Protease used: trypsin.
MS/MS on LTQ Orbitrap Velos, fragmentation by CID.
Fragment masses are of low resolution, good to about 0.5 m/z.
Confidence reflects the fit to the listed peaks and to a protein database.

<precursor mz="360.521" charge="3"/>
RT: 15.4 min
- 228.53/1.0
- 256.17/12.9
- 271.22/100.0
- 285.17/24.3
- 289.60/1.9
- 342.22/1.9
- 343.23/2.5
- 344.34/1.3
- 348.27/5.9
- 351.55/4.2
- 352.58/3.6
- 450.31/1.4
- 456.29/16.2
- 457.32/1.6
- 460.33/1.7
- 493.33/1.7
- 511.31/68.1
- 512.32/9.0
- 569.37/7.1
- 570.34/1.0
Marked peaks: 256.17 y4 2+, 285.17 b5 2+, 348.27 y3, 456.29 b4, 457.32 b4 isotope, 511.31 y4, 512.32 y4 isotope, 569.37 b5, 570.34 b5 isotope
Possible identities:
  SRDPIYSNK: 90%
Chemical formula: C46H74N14O16 | Monoisotopic mass: 1078.5407 Da | Matched intensity: 55% | Bonds covered: 3 of 8 | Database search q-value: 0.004 | Neutral mass: 1078.541 Da | Order not fixed by the main ion series: S1-P4, S7-K9